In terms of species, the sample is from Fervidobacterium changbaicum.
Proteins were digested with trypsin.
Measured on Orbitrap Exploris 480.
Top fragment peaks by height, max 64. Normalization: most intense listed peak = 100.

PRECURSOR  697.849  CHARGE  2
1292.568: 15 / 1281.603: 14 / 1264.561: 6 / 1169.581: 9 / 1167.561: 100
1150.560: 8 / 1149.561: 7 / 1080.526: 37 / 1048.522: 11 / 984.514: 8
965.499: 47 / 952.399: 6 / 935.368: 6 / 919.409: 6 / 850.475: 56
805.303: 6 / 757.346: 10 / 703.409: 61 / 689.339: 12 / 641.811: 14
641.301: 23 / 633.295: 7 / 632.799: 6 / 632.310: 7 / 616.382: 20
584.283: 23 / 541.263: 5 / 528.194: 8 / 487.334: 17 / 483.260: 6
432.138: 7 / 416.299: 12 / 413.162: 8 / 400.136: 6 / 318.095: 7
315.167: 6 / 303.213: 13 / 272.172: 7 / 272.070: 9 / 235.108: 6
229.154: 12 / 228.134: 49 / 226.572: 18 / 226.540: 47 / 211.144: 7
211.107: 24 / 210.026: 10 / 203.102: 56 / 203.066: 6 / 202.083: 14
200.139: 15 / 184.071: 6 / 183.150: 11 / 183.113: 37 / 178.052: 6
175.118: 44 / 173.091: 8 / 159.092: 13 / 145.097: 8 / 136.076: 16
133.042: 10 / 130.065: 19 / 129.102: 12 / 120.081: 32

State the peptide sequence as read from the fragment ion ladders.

The precursor appears at m/z 697.849 with charge 2+; its neutral mass is 1393.683 Da.

y ladder as read from the C-terminus, with water plus a proton (19.018) as the base:
y1 175.118: +156.100 = R
y2 303.213: +128.095 = K
y3 416.299: +113.086 = L/I
y4 487.334: +71.035 = A
y5 616.382: +129.048 = E
y6 703.409: +87.027 = S
y7 850.475: +147.066 = F
y8 965.499: +115.024 = D
y9 1080.526: +115.027 = D
y10 1167.561: +87.035 = S
y11 1281.603: +114.042 = N
Delta (MH+ - last y): 113.09 = L/I

The b ions, taken from the N-terminus, build up from a proton (1.007):
b2 228.134: +227.127 = a mass that would fit A + R, or L/I + N, or Q + V
b3 315.167: +87.033 = S

Match = LNSDDFSEALKR, mass (calc.) = 1393.684 Da. The steps do not tell L from I, so the letters chosen there are not shown by the ladders.

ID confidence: almost certain
Annotation: imm F 120.08, y1+ 175.12, int(NS-H2O) 184.07, a2+ 200.14, int(NS) 202.08, int(SD) 203.07, b2-NH3+ 211.11, b2+ 228.13, int(FS) 235.11, y2+ 303.21, b3+ 315.17, int(SDD) 318.10, b4-NH3+ 413.16, y3+ 416.30, int(NSDD) 432.14, y8++ 483.26, y4+ 487.33, b5-NH3+ 528.19, y10++ 584.28, y5+ 616.38, y11-NH3++ 632.80, y11++ 641.30, prec-NH3++ 689.34, y6+ 703.41, y7+ 850.48, y8+ 965.50, y9+ 1080.53, y10-H2O+ 1149.56, y10-H2O+ 13C 1150.56, y10+ 1167.56, y11+ 1281.60